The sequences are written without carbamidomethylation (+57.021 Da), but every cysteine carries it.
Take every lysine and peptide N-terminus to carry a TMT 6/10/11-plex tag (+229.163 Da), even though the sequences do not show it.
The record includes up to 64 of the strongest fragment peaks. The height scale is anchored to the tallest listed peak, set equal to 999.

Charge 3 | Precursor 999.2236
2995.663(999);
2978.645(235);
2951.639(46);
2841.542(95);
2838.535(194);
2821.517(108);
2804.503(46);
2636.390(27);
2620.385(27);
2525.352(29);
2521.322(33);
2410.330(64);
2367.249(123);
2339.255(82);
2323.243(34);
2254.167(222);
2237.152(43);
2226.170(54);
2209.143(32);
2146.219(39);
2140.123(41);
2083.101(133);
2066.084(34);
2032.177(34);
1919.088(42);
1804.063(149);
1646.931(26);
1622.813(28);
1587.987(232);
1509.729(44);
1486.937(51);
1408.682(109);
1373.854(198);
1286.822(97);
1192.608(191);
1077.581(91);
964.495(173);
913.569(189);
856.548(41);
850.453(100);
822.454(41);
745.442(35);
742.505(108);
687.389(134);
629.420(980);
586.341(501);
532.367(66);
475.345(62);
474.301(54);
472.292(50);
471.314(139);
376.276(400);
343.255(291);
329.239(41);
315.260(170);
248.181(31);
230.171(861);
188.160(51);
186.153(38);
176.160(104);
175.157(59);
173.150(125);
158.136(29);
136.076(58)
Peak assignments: nothing assigned
Leading candidate: none found

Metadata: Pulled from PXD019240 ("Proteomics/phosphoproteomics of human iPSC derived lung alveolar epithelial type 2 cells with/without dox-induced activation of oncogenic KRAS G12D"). Biological source: Homo sapiens. Conditions of this sample: strain: iPSC line with NKX2-1 GFP and SFTPC tdTomato reporters; material: iPSC-derived alveolar epithelial type 2 cells; genotype: doxycycline-inducible KRAS G12D in AAVS1; extract: whole proteome; tmt mix: doxycycline vs vehicle. Digestion was done with trypsin. Instrument of acquisition: Q Exactive HF-X. Fragment m/z values are singly charged equivalents where a charge could be assigned, and as recorded otherwise.